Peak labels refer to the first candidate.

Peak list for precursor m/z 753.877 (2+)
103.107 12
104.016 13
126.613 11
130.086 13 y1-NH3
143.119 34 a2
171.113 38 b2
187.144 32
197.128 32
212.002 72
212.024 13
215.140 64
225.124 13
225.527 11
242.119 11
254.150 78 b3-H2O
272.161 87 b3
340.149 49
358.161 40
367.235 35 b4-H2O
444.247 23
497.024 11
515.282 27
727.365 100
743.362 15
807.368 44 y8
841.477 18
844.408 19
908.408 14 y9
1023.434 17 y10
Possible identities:
  GITIVDTPGASSM[Oxidation]NK (confidence 90%)
Modified residues: oxidation on M13; Molecular formula: C62H107N17O24S; Monoisotopic mass: 1505.7396 Da; Share of listed intensity explained: 38%; Species: Bacillus subtilis; Measured neutral mass: 1505.739 Da; Stretches of unproven order: G1-I2, I4-V5, P8-K15

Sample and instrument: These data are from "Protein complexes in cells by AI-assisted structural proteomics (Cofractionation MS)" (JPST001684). The sample was taken from Bacillus subtilis subsp. subtilis str. 168. Recorded for this sample: strain: 168. Proteins were digested with trypsin. The instrument was Q Exactive.